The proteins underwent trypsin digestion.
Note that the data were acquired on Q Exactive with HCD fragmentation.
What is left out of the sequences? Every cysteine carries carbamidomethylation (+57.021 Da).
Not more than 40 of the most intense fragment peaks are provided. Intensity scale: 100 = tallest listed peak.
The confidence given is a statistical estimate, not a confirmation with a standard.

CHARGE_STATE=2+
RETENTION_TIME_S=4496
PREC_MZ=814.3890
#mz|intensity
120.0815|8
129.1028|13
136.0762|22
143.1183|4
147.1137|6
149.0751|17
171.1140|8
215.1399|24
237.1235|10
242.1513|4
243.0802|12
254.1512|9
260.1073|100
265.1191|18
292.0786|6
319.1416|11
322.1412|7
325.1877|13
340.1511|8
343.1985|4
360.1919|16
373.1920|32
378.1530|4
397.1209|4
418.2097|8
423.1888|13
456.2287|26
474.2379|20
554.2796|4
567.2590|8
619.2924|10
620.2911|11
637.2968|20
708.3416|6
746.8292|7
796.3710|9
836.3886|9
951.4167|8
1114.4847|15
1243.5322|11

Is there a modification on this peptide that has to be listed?
The answer is no.

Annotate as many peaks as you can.
- 637.2968: y(5)
- 708.3416: y(6)
- 836.3886: y(7)
- 951.4167: y(8)
- 1114.4847: y(9)
- 1243.5322: y(10)
- 171.1140: b(2)
- 619.2924: y(5)-H2O
- 254.1512: b(3)-H2O
- 143.1183: a(2)
- 136.0762: immonium Y

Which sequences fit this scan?
- VATLEYDQAPDYSR	99%

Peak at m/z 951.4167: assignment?
At m/z 951.4167 the ion is y(8), which denotes the last 8 residues (DQAPDYSR), charge 1+.

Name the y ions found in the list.
y5, y6, y7, y8, y9 and y10.

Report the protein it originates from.
non-specific serine/threonine protein kinase (NEMVEDRAFT_v1g12051, A7SXP0), residues 303 to 316.

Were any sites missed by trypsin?
Zero.